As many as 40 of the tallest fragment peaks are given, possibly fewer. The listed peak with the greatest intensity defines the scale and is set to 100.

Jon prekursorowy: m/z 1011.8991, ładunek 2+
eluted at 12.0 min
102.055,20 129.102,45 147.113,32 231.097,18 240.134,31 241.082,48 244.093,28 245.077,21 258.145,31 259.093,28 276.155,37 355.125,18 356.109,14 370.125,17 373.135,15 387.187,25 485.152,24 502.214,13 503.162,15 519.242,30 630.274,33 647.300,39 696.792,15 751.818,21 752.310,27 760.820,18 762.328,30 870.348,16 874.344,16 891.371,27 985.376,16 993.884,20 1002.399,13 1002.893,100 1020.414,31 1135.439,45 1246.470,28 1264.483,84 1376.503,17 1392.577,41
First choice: EEEDQKEDEEDQNEEK
ID confidence: 99%
Monoisotopic mass: 2021.7821 Da | Precursor error: +0.7 ppm | Intensity explained: 94% | Protein: High mobility group nucleosome-binding domain-containing protein 5 (HMGN5, P82970)
Marked peaks: a1 102.06; y1-H2O 129.10; y1 147.11; a2 231.10; b2-H2O 241.08; internal DQ 244.09; internal ED 245.08; y2-H2O 258.15; b2 259.09; y2 276.16; internal EDQ-H2O 355.13; b3-H2O 370.13; internal EDQ 373.14; y3-H2O 387.19; b4-H2O 485.15; y4-NH3 502.21; b4 503.16; y4 519.24; y5-NH3 630.27; y5 647.30; y11++ 696.79; y12-H2O++ 751.82; y12-NH3++ 752.31; y12++ 760.82; y6 762.33; b7-H2O 870.35; y7-NH3 874.34; y7 891.37; b8-H2O 985.38; y8-H2O 1002.40; parent-H2O++ 1002.89; y8 1020.41; y9 1135.44; y10-H2O 1246.47; y10 1264.48; b11 1376.50; y11 1392.58

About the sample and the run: Species: Homo sapiens. Conditions of this sample: material: T lymphocyte nuclei; extract: TiO2 phosphopeptide enrichment; silac mix: resting vs IL-2 stimulated 5 min. Peptides were fragmented with HCD.